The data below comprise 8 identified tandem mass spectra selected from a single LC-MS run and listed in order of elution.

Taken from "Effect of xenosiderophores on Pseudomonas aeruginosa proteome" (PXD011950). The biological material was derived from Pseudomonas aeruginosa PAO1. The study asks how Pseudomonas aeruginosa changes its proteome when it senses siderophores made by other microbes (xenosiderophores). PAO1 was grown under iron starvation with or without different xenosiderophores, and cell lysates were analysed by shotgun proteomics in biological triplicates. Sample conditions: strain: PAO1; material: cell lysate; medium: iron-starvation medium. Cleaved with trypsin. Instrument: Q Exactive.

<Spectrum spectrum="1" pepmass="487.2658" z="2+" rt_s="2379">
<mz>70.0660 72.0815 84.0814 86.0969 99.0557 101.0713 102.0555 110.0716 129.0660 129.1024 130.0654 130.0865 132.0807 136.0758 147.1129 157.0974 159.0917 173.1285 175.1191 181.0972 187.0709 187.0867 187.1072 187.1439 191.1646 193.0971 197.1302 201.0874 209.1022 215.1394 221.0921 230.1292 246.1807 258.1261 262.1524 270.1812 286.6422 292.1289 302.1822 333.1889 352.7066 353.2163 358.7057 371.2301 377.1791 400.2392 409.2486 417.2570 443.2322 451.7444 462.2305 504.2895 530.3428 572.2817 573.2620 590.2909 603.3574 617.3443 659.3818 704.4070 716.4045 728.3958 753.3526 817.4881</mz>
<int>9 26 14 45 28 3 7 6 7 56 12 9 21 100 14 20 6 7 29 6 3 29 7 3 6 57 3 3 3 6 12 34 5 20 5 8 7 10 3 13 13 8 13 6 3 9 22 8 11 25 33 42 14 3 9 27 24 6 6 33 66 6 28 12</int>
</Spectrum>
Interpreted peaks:
ion	m/z
immonium V	72.0815
immonium K-NH3	84.0814
immonium Q	101.0713
immonium E	102.0555
immonium W	159.0917
y1	175.1191
a2	230.1292
b2	258.1261
y6++	358.7057
y7-NH3++	443.2322
y7++	451.7444
y4	530.3428
y5	659.3818
y6	716.4045
Call: AWGEVQKR
Assignment confidence: very strong, 98%
Close rivals: -
Formula: C43H68N14O12 | Cleavages seen: 5 of 7 | Neutral mass: 972.517 Da
Probably co-isolated: GVLTVSGGKR (2+), giving b2 157.0974, b3 270.1812, b4 371.2301, y4 417.2570, y5 504.2895, y6 603.3574, y7 704.4070, y8 817.4881

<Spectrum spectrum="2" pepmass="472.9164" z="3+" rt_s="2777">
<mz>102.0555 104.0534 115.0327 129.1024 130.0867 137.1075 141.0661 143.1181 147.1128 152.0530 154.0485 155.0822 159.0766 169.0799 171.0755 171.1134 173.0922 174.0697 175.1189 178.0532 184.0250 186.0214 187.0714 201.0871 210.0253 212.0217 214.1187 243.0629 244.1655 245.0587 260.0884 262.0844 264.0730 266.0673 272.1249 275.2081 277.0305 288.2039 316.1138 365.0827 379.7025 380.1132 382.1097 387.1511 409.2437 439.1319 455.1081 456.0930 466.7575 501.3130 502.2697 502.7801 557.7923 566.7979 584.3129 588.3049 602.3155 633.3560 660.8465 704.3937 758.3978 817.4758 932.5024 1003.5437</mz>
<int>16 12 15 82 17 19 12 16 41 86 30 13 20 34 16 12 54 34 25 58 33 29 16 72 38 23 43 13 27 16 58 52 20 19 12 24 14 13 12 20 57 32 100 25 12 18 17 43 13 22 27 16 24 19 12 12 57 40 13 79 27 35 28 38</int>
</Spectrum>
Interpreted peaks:
ion	m/z
immonium E	102.0555
y1-H2O	129.1024
y1-NH3	130.0867
y1	147.1128
b3	214.1187
internal AEA	272.1249
y2	275.2081
internal EAD	316.1138
internal AEAD	387.1511
y7++	409.2437
y8++	466.7575
y9++	502.2697
y10-H2O++	557.7923
y10++	566.7979
y11++	602.3155
y5	633.3560
y6	704.3937
y7	817.4758
y8	932.5024
y9	1003.5437
Call: GGVAEADIATQEKK
Assignment confidence: very strong, 99%
Close rivals: -
Formula: C59H101N17O23 | Cleavages seen: 9 of 13 | Neutral mass: 1415.727 Da

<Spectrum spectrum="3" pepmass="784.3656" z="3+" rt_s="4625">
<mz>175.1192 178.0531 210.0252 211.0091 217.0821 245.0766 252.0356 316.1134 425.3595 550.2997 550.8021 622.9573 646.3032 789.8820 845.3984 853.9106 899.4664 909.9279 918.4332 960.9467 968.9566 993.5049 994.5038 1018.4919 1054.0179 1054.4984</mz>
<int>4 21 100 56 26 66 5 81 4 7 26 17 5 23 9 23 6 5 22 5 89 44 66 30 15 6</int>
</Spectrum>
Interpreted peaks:
ion	m/z
y1	175.1192
a2	217.0821
b2	245.0766
b3	316.1134
y13++	789.8820
y14-NH3++	845.3984
y14++	853.9106
y15-NH3++	909.9279
y15++	918.4332
y16++	968.9566
y17++	1018.4919
y18++	1054.0179
Call: DEAVTEQSEMLKAEESRNER
Assignment confidence: strong, 90%
Close rivals: -
Formula: C93H155N29O40S | Cleavages seen: 7 of 19 | Neutral mass: 2350.075 Da

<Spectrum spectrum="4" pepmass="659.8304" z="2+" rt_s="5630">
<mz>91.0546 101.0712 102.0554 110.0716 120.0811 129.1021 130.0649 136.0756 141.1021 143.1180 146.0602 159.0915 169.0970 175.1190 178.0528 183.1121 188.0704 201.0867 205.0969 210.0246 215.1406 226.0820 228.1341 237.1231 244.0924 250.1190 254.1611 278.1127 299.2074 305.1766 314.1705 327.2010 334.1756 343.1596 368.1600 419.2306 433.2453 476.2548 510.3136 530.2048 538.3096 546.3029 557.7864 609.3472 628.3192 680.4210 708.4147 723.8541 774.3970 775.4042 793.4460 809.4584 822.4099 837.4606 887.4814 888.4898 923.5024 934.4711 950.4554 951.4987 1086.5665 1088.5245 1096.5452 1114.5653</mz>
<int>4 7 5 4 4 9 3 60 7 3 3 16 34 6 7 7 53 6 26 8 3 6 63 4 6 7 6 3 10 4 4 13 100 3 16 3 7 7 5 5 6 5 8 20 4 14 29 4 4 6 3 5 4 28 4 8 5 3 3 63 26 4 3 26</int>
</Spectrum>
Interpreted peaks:
ion	m/z
immonium Q	101.0712
immonium E	102.0554
immonium Y	136.0756
immonium W	159.0915
y1	205.0969
b2	254.1611
b6++	305.1766
internal VEN	343.1596
y2	368.1600
b8++	419.2306
b9++	476.2548
a5	510.3136
b5	538.3096
b10++	557.7864
b6	609.3472
a7	680.4210
b7	708.4147
a8	809.4584
b8	837.4606
a9	923.5024
b9-NH3	934.4711
b9	951.4987
a10	1086.5665
b10-H2O	1096.5452
b10	1114.5653
Call: RPGQVAVENYW
Assignment confidence: very strong, 99%
Close rivals: -
Formula: C60H87N17O17 | Cleavages seen: 7 of 10 | Neutral mass: 1317.646 Da

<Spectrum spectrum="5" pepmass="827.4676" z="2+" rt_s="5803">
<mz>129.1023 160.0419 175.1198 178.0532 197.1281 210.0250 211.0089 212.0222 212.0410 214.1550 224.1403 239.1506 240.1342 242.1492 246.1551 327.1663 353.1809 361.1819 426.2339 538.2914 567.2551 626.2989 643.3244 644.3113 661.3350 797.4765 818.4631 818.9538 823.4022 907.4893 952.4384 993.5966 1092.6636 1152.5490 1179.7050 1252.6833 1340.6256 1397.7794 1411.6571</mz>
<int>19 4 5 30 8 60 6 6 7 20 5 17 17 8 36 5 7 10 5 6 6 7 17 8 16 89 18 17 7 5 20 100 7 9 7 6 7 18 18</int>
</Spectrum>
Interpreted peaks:
ion	m/z
y1-H2O	129.1023
internal VP	197.1281
b2-H2O	239.1506
b2-NH3	240.1342
b3-NH3	327.1663
internal PPLET	538.2914
b6-H2O	643.3244
b6-NH3	644.3113
b6	661.3350
y7	797.4765
parent-H2O++	818.4631
parent-NH3++	818.9538
y9	993.5966
y10	1092.6636
y11	1179.7050
y13	1397.7794
Call: QKSMSVPVPPLETLK
Assignment confidence: strong, 90%
Close rivals: -
Formula: C74H128N18O22S | Cleavages seen: 5 of 14 | Neutral mass: 1652.921 Da

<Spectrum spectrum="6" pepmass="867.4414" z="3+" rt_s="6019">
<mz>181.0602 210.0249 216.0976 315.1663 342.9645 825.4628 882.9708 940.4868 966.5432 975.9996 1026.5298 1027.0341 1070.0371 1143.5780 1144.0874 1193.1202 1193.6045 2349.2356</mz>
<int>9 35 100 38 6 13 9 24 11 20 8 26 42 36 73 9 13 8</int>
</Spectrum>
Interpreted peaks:
ion	m/z
b2	216.0976
b3	315.1663
y15++	825.4628
y16++	882.9708
y17++	940.4868
y8	966.5432
y18++	975.9996
y19++	1026.5298
y20++	1070.0371
y21++	1143.5780
y21++ iso1	1144.0874
y22++	1193.1202
Call: SQVFSTADDNQGAVTIHVLQGERK
Assignment confidence: strong, 90%
Close rivals: -
Formula: C110H178N34O39 | Cleavages seen: 9 of 23 | Neutral mass: 2599.302 Da

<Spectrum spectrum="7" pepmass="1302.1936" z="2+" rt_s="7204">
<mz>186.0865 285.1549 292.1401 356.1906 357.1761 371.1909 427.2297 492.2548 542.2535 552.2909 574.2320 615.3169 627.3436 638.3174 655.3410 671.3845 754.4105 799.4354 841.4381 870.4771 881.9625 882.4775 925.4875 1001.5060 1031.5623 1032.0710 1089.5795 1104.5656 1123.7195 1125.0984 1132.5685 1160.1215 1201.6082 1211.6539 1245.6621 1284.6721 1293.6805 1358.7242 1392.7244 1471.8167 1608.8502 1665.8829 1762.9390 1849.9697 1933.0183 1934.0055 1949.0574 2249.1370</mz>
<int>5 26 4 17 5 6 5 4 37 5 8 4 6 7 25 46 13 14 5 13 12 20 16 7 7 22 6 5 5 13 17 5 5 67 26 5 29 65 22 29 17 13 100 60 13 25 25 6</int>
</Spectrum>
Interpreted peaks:
ion	m/z
b2	186.0865
b3	285.1549
internal PGH	292.1401
b4	356.1906
internal VAAD	357.1761
internal AADI	371.1909
b5	427.2297
b6	542.2535
internal PGHIF	552.2909
a7	627.3436
b7-NH3	638.3174
b7	655.3410
y7	671.3845
b8	754.4105
y8	799.4354
b9	841.4381
y9	870.4771
y17++	881.9625
y18++	925.4875
y10	1001.5060
y20++	1031.5623
b12	1132.5685
y23++	1160.1215
y12	1211.6539
b13	1245.6621
parent-NH3++	1293.6805
y13	1358.7242
b14	1392.7244
y14	1471.8167
y15	1608.8502
y16	1665.8829
y17	1762.9390
y18	1849.9697
b19	1933.0183
b19 iso1	1934.0055
y19	1949.0574
Call: NAVAADIVSPGHIFPLMAQPGGTLAR
Assignment confidence: very strong, 99%
Close rivals: -
Formula: C116H187N33O33S | Cleavages seen: 17 of 25 | Neutral mass: 2602.373 Da

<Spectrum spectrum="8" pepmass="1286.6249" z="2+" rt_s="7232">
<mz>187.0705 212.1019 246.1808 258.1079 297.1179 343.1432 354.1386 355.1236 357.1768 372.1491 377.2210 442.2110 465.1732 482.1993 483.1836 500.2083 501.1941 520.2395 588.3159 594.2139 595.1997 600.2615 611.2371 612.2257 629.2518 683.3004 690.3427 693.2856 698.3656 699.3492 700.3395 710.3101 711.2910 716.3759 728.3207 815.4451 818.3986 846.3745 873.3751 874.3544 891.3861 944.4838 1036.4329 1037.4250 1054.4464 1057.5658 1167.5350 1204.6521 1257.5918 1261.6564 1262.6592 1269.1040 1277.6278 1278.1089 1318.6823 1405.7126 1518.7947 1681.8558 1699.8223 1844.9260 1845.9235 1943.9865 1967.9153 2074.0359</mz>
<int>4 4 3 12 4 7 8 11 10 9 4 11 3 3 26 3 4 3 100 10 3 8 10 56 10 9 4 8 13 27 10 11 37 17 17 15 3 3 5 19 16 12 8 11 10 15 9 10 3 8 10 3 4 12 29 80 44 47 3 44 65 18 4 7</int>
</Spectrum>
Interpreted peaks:
ion	m/z
internal GE	187.0705
internal PN	212.1019
y2	246.1808
internal EQ	258.1079
internal PNM	343.1432
b4-H2O	354.1386
b4-NH3	355.1236
internal QEV	357.1768
b4	372.1491
y3	377.2210
internal PNMV	442.2110
b5-H2O	482.1993
b5-NH3	483.1836
b5	500.2083
internal QEVY	520.2395
y5	588.3159
b6-H2O	611.2371
b6-NH3	612.2257
b6	629.2518
y6-NH3	699.3492
b7-H2O	710.3101
b7-NH3	711.2910
y6	716.3759
b7	728.3207
y7	815.4451
b8-H2O	873.3751
b8-NH3	874.3544
b8	891.3861
y8	944.4838
b9-H2O	1036.4329
b9-NH3	1037.4250
b9	1054.4464
y9	1057.5658
b10	1167.5350
y10	1204.6521
y11	1261.6564
y11 iso1	1262.6592
parent-H2O++	1277.6278
parent-NH3++	1278.1089
y12	1318.6823
y13	1405.7126
y14	1518.7947
y15	1681.8558
y16	1844.9260
y16 iso1	1845.9235
y17	1943.9865
b18-NH3	1967.9153
Call: QGGEQEVYYISGGFLEVQPNMVK
Assignment confidence: very strong, 99%
Close rivals: -
Formula: C115H174N28O37S | Cleavages seen: 17 of 22 | Neutral mass: 2571.235 Da